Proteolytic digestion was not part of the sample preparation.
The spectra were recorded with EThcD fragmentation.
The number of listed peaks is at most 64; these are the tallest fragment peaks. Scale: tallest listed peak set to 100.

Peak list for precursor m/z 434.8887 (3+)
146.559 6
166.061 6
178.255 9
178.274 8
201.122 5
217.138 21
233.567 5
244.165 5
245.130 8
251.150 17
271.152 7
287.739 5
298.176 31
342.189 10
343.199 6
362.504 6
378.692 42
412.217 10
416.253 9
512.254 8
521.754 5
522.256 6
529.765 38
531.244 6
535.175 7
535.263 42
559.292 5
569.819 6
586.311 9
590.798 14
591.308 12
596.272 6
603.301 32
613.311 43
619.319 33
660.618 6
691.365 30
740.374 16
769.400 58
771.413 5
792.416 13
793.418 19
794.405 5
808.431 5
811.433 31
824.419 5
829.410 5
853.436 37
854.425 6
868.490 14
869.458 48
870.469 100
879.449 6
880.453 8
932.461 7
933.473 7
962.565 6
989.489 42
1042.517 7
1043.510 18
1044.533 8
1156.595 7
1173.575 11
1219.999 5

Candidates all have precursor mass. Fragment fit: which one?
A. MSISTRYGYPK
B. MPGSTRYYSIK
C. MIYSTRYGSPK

(C)

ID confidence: very high
Peaks accounted for: y(2) = 244.17, y(7) = 808.43, y(9)++ = 529.77, y(10)++ = 586.31, z(5) = 535.26, z(6) = 691.37, z(7) = 792.42, z(8) = 879.45, z(9) = 1042.52, z(9)++ = 521.75, b(2) = 245.13, b(5) = 596.27, c(4) = 512.25, c(5) = 613.31, c(6) = 769.40, c(7) = 932.46, c(8) = 989.49, c(10) = 1173.58, z(7)+H = 793.42, z(8)+H = 880.45, z(9)+H = 1043.51, z(10)+H = 1156.60, a(2) = 217.14, z(9)++ M+1 = 522.26, c(7) M+1 = 933.47